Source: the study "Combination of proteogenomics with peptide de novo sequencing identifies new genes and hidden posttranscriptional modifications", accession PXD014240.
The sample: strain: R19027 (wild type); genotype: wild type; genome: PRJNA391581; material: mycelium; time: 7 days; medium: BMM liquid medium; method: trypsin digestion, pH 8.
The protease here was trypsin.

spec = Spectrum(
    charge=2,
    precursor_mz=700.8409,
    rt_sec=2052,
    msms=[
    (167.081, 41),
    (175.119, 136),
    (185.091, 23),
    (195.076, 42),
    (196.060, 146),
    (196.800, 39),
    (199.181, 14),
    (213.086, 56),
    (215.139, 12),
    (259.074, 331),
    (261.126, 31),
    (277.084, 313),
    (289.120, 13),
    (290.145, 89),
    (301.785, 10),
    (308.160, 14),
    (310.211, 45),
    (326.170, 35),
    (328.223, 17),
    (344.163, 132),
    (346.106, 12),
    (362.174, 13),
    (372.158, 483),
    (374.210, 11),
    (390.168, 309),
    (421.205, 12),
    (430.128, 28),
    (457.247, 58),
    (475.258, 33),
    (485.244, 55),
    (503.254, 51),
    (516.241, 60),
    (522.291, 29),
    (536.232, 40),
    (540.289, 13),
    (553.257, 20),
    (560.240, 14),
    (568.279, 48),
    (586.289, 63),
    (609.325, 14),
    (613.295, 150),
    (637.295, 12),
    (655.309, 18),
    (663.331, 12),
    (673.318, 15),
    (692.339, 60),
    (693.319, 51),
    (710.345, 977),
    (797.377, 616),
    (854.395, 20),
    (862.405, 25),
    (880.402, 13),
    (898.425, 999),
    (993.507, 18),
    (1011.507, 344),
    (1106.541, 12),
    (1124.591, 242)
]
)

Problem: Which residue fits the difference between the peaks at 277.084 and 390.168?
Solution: Measured gap 113.084 versus residue mass 113.084: a match to leucine or isoleucine (L/I).

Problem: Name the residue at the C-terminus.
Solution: That is arginine (R).

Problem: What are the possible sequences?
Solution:
- EM(ox)LLTSPPPEDR (confidence 99%)

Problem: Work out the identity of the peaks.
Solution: 175.119 = y1; 290.145 = y2; 516.241 = y4; 613.295 = y5; 710.345 = y6; 797.377 = y7; 898.425 = y8; 1011.507 = y9; 1124.591 = y10; 277.084 = b2; 390.168 = b3; 503.254 = b4; 693.319 = y6-NH3; 993.507 = y9-H2O; 213.086 = b2-CH4SO; 259.074 = b2-H2O; 326.170 = b3-CH4SO; 372.158 = b3-H2O; 485.244 = b4-H2O; 586.289 = b5-H2O; 673.318 = b6-H2O; 362.174 = a3; 475.258 = a4; 167.081 = SP-H2O internal; 185.091 = SP internal; 215.139 = LT internal; 261.126 = M(ox)L internal; 310.211 = LLT-H2O internal; 328.223 = LLT internal; 374.210 = M(ox)LL internal; 421.205 = PPPE internal; 536.232 = PPPED internal

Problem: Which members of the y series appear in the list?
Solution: y1, y2, y4, y5, y6, y7, y8, y9 and y10.

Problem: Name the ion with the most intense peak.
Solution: m/z 898.425 is identified as y8, representing the last 8 residues (TSPPPEDR), charge 1+.